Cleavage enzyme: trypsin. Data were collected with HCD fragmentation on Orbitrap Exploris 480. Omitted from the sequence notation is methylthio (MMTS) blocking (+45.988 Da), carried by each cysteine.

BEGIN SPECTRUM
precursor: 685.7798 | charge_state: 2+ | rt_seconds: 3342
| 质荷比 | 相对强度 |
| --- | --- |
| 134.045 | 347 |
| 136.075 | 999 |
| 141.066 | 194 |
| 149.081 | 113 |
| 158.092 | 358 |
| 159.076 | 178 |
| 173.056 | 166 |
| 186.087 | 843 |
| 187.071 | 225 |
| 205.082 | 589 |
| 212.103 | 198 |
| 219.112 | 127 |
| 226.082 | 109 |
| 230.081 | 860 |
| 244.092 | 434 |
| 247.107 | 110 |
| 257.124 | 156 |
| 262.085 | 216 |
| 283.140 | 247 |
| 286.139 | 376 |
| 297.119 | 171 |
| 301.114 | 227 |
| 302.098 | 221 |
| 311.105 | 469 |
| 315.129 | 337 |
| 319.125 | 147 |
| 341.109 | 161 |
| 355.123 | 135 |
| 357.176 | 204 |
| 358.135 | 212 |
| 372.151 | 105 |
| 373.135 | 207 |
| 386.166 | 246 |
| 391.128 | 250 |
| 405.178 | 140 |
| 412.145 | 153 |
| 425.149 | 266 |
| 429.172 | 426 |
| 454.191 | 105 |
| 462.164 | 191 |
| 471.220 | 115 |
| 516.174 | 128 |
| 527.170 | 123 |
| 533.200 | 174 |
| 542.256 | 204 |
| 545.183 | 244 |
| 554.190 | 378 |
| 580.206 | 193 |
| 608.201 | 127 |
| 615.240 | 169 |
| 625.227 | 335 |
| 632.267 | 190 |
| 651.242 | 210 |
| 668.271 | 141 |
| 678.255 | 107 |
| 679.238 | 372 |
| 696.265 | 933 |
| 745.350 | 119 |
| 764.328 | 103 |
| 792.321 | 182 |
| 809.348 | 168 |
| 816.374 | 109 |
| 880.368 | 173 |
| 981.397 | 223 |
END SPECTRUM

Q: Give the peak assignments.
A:
mz,ion
134.045,y1 +D
205.082,y2 +A
319.125,y3 +N
311.105,b2 +YM[Oxidation]
425.149,b3 +N
554.190,b4 +E
625.227,b5 +A
696.265,b6 +A
809.348,b7 +L
981.397,b9 +GD
187.071,y2-H2O
301.114,y3-H2O
302.098,y3-NH3
372.151,y4-H2O
373.135,y4-NH3
545.183,y6-NH3
247.107,b2-CH4SO
608.201,b5-NH3
632.267,b6-CH4SO
678.255,b6-H2O
679.238,b6-NH3
745.350,b7-CH4SO
792.321,b7-NH3
668.271,a6
158.092,internal AN-CO
173.056,internal GD
186.087,internal AN
226.082,internal NE-H2O
244.092,internal NE
257.124,internal ANA
262.085,internal M[Oxidation]N
286.139,internal LGD
297.119,internal NEA-H2O
315.129,internal NEA
357.176,internal ALGD
358.135,internal GDAN
386.166,internal NEAA
391.128,internal M[Oxidation]NE
462.164,internal M[Oxidation]NEA
136.075,imm. Y

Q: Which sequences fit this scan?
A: YM[Oxidation]NEAALGDANAD
ID confidence: 0.99

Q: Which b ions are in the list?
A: b2, b3, b4, b5, b6, b7 and b9.

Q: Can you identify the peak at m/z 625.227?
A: Peak at m/z 625.227, assigned b5: the first 5 residues (YMNEA), charge 1+.

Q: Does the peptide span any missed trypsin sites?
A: No missed cleavages.